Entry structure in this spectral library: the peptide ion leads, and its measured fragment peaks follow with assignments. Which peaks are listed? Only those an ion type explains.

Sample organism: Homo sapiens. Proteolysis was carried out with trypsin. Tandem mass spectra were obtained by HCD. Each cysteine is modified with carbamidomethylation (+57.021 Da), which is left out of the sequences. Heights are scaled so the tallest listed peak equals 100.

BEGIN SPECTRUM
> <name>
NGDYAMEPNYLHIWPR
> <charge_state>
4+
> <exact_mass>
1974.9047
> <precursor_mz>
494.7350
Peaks
"598.324","100" = y9^2
"708.397","93" = y5
"458.254","64" = y3
"571.338","55" = y4
"212.104","47" = internal-PN
"272.173","46" = y2
"136.076","45" = Y immonium
"521.201","44" = b5
"821.484","42" = y6
"375.168","40" = internal-PNY
"653.841","33" = y10-H2O^2
"984.547","32" = y7
"399.219","30" = y9^3
"287.100","28" = b3
"175.120","28" = y1
"504.175","26" = b5-NH3
"550.299","25" = y8^2+i
"549.797","23" = y8^2
"172.072","21" = b2
"354.703","21" = y5^2
"110.072","19" = H immonium
"1098.586","18" = y8
"625.314","18" = internal-PNYLH
"492.776","17" = y7^2
"450.164","14" = b4
"261.090","13" = internal-ME
"652.239","11" = b6
"255.146","11" = y2-NH3
"635.217","10" = b6-NH3
"589.813","10" = y9-NH3^2
"488.252","10" = internal-PNYL
END SPECTRUM
Confidence: almost certain